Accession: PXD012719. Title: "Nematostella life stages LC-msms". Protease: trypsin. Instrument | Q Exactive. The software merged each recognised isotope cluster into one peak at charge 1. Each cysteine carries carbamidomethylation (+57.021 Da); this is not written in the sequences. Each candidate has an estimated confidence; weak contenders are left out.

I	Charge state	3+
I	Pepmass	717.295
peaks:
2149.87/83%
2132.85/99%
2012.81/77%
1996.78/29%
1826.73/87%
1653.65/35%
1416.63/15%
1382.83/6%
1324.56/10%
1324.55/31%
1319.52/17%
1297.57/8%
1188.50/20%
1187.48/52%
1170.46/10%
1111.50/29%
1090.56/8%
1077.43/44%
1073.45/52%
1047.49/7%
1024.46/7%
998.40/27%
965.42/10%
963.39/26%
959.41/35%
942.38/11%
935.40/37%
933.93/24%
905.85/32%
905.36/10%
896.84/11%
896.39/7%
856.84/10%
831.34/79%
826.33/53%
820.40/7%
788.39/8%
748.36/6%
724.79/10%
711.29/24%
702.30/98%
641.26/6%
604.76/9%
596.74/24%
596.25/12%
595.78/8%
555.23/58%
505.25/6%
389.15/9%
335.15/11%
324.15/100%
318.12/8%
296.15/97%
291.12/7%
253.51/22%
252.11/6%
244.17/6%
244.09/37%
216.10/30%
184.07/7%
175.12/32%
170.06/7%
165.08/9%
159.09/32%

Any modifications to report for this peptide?
No, there is none to report.

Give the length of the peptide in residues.
It has 16 residues.

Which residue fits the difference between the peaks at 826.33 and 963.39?
Difference 137.06, in line with histidine (H) (residue mass 137.06).

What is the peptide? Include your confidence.
HWNCLDHNNQEFGYCR
Confidence: 0.99

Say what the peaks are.
175.12 (y1) | 335.15 (y2) | 555.23 (y4) | 702.30 (y5) | 831.34 (y6) | 959.41 (y7) | 1073.45 (y8) | 1187.48 (y9) | 1324.55 (y10) | 1826.73 (y14) | 2012.81 (y15) | 324.15 (b2) | 826.33 (b6) | 963.39 (b7) | 1077.43 (b8) | 1319.52 (b10) | 724.79 (b11++) | 318.12 (y2-NH3) | 942.38 (y7-NH3) | 1170.46 (y9-NH3) | 905.36 (y14-NH3++) | 998.40 (y15-NH3++) | 296.15 (a2) | 935.40 (a7) | 2149.87 (precursor) | 252.11 (int. HN) | 389.15 (int. CLD) | 159.09 (W immonium)

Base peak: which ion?
The peak at m/z 324.15 is assigned to b2, which represents the first 2 residues (HW), charge 1+.